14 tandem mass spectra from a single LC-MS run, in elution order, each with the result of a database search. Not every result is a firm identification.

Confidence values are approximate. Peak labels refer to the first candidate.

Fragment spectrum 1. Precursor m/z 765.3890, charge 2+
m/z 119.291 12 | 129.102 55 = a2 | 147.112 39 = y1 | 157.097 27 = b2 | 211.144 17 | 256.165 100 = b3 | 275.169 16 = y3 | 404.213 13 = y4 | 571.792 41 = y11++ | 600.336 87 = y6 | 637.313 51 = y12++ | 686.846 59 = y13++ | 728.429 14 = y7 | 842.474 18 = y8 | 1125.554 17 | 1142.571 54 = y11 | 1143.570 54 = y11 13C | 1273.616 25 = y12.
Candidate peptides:
1. GVVMGENNKPVEGAK selected as M+1, probability 90%

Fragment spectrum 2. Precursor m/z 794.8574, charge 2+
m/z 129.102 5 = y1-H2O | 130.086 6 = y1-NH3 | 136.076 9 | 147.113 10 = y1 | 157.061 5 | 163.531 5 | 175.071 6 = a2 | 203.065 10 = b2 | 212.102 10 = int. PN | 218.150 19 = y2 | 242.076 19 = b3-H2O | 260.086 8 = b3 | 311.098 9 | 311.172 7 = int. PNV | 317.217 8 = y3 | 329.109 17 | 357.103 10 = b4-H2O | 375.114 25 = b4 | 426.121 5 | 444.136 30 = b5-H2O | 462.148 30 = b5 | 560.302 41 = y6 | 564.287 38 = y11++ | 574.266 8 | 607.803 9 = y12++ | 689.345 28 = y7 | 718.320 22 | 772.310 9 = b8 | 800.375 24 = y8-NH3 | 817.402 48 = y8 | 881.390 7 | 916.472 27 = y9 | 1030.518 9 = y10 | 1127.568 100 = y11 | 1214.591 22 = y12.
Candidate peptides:
1. N(+0.98)SGDSPNVQEGGEVAK, probability 99%

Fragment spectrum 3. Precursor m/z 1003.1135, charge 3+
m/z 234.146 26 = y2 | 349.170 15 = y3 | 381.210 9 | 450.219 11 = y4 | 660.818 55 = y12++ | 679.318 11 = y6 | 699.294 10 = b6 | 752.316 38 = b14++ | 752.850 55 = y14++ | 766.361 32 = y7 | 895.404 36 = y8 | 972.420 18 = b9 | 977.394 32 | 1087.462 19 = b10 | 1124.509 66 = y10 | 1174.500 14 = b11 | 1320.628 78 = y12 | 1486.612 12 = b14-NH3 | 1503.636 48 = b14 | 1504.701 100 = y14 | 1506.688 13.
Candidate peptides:
1. DDDKPQSSVDSSNQPSPVTQESTQTN(+0.98)SK, probability 90%

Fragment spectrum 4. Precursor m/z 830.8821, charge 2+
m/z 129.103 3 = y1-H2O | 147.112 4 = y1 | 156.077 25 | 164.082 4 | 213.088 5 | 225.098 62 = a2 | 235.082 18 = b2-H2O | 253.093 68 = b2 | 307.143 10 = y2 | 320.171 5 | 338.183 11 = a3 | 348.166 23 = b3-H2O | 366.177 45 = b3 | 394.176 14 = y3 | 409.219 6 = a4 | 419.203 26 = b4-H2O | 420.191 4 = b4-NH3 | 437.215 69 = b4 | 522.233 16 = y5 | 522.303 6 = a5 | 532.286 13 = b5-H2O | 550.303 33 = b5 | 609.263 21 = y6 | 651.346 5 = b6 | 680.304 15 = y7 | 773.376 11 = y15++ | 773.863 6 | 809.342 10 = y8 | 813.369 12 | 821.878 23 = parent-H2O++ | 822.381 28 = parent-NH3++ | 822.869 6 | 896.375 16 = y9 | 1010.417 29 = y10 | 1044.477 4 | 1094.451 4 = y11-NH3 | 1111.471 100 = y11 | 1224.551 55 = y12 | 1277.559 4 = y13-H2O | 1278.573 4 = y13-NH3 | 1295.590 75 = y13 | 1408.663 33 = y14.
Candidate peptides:
1. N(+0.98)HLAITNSEASGASC(+57.02)K, probability 98%

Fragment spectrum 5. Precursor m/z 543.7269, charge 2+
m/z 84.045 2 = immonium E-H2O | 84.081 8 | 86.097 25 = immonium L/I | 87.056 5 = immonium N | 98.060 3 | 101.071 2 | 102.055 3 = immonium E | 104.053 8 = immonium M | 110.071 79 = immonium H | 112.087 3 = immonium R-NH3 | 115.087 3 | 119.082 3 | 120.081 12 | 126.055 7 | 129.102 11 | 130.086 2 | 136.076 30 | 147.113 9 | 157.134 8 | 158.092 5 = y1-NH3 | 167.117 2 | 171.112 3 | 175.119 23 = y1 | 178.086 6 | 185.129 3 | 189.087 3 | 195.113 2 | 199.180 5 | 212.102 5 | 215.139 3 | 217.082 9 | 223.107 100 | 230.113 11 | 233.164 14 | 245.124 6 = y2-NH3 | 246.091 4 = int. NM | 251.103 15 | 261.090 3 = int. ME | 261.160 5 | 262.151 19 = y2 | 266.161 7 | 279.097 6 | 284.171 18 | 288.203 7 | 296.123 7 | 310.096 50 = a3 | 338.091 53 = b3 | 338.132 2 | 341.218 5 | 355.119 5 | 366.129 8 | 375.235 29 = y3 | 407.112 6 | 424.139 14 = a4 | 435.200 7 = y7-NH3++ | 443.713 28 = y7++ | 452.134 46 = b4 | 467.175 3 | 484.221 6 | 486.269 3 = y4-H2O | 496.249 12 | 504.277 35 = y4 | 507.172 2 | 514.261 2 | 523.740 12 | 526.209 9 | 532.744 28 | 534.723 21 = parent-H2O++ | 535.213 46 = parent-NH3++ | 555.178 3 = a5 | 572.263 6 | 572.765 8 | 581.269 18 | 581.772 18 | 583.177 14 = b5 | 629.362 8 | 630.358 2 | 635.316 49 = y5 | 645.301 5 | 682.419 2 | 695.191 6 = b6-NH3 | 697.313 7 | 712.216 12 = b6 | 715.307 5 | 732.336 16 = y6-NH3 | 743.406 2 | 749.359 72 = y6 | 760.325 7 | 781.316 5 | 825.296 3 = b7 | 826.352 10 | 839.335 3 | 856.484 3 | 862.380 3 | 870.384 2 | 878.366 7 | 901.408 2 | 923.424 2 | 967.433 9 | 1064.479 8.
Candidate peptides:
1. C(+39.99)GHNMELSR, probability 75%

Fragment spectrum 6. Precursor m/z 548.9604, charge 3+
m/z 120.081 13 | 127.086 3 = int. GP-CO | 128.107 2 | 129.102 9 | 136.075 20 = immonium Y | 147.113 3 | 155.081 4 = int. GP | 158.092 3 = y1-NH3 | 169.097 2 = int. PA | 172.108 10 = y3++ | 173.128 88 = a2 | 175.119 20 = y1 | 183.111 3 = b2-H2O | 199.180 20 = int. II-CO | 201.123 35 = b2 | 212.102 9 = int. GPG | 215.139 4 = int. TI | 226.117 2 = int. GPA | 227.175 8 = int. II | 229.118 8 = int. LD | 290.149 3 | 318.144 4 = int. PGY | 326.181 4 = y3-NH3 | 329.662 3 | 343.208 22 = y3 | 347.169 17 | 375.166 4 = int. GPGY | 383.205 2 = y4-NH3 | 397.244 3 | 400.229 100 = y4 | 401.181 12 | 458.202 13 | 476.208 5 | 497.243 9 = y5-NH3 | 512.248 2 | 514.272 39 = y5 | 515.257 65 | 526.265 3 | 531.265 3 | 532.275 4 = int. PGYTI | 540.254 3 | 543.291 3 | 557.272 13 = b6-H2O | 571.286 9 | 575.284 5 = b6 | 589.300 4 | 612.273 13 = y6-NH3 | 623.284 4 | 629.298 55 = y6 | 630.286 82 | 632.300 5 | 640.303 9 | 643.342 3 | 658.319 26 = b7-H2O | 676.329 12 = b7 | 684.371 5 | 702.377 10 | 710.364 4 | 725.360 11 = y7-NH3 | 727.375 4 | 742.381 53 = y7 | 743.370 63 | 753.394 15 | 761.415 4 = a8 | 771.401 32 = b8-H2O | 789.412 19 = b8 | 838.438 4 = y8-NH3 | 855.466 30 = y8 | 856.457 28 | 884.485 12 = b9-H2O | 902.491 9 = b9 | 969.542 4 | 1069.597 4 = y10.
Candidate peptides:
1. TVGPGYTIILDNGPAR selected as M+1, probability 50%
2. TVGPGYTIILDN(+0.98)GPAR, probability 35%

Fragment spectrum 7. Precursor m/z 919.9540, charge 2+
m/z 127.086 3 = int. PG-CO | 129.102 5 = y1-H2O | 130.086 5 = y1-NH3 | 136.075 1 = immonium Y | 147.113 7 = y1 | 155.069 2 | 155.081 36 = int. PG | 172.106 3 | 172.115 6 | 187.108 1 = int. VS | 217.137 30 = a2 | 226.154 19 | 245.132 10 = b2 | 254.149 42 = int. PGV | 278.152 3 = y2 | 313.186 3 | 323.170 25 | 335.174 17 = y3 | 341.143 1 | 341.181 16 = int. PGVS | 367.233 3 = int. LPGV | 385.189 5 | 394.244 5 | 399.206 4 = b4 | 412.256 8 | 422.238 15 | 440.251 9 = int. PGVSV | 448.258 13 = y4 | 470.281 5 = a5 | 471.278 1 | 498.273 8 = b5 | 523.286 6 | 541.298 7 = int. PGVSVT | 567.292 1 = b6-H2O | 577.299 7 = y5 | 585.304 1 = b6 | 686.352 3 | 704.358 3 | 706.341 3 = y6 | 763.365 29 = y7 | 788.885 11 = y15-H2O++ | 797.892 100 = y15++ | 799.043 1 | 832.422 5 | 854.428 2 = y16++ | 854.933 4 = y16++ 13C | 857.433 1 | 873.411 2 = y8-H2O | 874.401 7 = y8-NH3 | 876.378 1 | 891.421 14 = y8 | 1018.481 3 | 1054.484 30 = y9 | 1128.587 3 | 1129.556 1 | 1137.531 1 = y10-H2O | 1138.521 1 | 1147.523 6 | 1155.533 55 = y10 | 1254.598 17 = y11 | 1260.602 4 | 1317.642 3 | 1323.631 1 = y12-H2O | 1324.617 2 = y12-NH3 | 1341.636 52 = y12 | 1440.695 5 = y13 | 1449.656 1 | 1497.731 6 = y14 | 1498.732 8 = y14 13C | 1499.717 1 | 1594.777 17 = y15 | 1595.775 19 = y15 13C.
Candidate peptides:
1. MLPGVSVTYQGEEIGMK, probability 99%

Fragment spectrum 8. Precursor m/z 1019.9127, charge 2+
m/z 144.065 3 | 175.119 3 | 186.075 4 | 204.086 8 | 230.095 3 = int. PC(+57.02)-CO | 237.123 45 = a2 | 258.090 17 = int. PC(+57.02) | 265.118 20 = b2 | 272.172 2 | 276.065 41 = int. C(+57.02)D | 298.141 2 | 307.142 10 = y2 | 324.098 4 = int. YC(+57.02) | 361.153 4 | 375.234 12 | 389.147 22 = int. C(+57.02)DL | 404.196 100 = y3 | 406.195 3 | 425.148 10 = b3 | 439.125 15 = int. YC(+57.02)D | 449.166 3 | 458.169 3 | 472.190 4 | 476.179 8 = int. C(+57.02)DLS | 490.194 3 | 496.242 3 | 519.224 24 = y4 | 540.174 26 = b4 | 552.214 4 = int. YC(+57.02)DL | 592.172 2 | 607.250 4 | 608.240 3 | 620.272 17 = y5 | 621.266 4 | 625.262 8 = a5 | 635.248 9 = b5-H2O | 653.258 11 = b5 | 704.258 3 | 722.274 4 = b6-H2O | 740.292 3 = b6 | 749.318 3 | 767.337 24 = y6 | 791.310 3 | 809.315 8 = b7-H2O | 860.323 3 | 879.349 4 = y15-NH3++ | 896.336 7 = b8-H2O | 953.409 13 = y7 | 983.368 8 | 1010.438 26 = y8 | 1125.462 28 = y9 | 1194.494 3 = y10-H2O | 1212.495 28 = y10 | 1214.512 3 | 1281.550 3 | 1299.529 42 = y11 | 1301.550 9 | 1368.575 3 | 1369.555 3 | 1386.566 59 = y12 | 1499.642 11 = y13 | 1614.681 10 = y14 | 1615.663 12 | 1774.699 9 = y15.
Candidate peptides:
1. TYC(+57.02)DLSSSN(+0.98)GWFTDPC(+57.02)K, probability 99%

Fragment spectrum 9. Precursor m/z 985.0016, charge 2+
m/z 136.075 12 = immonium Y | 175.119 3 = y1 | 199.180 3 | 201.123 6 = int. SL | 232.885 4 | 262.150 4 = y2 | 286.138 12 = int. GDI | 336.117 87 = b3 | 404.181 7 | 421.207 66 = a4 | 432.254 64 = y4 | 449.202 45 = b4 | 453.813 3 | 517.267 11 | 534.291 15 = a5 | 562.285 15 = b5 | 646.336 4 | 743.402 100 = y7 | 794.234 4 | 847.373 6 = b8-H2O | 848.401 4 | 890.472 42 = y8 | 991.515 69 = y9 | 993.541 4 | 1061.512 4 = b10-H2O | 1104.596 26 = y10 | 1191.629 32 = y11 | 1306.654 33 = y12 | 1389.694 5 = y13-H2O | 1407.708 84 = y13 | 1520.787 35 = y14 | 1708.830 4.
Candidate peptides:
1. YGDIITDSLTFPVN(+0.98)GISR, probability 98%

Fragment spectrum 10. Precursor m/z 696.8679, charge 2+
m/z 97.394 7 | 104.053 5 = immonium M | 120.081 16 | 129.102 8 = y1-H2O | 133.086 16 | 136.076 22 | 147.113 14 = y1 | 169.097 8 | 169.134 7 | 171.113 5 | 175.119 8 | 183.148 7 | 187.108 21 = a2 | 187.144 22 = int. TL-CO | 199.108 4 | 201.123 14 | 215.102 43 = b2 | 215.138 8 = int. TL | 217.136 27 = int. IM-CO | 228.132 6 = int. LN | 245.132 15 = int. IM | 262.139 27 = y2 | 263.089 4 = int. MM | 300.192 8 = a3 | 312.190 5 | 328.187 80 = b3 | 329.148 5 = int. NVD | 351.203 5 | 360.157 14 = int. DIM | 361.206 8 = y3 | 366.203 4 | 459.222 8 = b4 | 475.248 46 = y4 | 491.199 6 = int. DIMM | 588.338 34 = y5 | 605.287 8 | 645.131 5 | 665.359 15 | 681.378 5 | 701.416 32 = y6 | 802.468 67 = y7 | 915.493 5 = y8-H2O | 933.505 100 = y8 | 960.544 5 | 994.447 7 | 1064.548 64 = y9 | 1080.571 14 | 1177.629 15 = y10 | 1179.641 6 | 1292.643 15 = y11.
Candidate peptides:
1. VDIMMTLLNVDK selected as M+1, probability 99%

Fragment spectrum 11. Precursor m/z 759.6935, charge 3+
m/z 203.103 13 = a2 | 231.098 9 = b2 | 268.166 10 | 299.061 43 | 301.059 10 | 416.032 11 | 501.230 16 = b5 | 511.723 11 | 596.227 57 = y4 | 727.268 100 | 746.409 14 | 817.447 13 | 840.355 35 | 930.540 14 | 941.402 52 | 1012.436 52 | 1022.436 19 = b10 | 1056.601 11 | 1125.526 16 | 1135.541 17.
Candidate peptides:
1. TEGNVYATDAILATLM(+15.99)C(+57.02)C(+57.02)TR selected as M+1, probability 80%

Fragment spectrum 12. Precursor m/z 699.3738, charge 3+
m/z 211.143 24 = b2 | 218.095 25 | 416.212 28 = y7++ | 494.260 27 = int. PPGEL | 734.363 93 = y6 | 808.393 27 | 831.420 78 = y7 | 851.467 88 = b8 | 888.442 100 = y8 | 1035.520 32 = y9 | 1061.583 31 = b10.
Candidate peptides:
1. PLFPPGELPLFGPPPAYMR, probability 90%

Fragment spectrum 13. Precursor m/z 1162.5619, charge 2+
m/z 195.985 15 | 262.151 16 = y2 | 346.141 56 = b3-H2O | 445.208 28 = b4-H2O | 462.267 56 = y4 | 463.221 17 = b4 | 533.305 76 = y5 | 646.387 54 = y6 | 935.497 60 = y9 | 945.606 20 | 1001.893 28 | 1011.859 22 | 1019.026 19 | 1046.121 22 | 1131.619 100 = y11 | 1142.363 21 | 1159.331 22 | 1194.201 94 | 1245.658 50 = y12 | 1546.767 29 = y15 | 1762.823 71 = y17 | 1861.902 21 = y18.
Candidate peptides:
1. EFSVVDTN(+0.98)GENPVSAMIASISR, probability 80%

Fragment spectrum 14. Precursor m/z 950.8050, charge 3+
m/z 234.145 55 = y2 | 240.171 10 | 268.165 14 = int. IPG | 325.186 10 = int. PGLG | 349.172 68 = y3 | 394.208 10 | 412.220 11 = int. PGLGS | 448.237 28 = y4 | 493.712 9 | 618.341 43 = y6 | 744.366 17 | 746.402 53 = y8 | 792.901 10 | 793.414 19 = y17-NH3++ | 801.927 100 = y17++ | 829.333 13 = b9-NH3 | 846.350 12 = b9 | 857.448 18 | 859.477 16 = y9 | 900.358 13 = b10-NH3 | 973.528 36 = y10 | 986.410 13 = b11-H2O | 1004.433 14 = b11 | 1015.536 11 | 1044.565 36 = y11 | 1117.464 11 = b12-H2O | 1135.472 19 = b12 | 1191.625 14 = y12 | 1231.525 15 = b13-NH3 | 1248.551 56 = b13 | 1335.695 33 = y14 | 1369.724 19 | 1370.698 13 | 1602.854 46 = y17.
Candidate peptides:
1. AGVNMGANMASMIPGLGSFANLGAGIVN(+0.98)SK, probability 90%

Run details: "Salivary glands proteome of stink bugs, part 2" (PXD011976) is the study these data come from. The material is from Nezara viridula. Experimental condition: material: salivary glands; sex and stage: mature female; extract: soluble protein extract, trypsin digest. Enzyme used for proteolysis: trypsin. For these measurements the instrument was Q Exactive Plus.